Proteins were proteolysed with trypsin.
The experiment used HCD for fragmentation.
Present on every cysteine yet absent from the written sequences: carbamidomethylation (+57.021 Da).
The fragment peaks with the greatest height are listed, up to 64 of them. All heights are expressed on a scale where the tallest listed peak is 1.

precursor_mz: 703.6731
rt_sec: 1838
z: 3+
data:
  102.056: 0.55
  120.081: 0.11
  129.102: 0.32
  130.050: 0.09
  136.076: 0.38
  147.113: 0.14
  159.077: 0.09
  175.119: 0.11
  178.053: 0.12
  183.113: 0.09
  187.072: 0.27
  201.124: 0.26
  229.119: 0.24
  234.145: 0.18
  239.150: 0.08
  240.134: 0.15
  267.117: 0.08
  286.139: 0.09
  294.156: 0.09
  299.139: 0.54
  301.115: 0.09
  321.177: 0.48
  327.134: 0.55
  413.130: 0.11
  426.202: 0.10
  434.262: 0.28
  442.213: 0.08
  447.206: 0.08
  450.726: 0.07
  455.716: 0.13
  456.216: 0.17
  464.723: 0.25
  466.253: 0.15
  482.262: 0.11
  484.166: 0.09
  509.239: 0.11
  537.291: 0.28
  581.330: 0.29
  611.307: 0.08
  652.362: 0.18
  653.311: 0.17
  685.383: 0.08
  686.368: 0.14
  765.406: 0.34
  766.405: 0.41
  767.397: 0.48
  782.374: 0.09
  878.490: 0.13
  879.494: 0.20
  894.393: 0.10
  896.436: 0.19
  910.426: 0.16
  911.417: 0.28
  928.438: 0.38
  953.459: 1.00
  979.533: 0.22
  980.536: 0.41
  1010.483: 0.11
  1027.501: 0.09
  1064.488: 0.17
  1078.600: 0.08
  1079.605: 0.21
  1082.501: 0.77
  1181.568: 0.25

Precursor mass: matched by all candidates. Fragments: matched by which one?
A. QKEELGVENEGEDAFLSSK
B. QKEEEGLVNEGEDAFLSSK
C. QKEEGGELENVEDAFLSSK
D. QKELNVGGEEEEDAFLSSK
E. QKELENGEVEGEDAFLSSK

E, QKELENGEVEGEDAFLSSK.

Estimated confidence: very strong, 99%
Peak annotations: 102.056 = Imm-E | 120.081 = Imm-F | 129.102 = y1-18 | 147.113 = y1 | 159.077 = internal-GE-28 | 183.113 = internal-LS-18 | 187.072 = internal-GE | 201.124 = internal-LS | 229.119 = internal-EV | 234.145 = y2 | 239.150 = b2-18 | 240.134 = b2-17 | 286.139 = internal-GEV | 301.115 = internal-ENG | 321.177 = y3 | 434.262 = y4 | 455.716 = b8-18(2+) | 464.723 = b8(2+) | 482.262 = b4-17 | 581.330 = y5 | 611.307 = b5-17 | 652.362 = y6 | 767.397 = y7 | 782.374 = b7-17 | 896.436 = y8 | 910.426 = b8-18 | 911.417 = b8-17 | 928.438 = b8 | 953.459 = y9 | 1010.483 = b9-17 | 1027.501 = b9 | 1064.488 = y10-18 | 1082.501 = y10 | 1181.568 = y11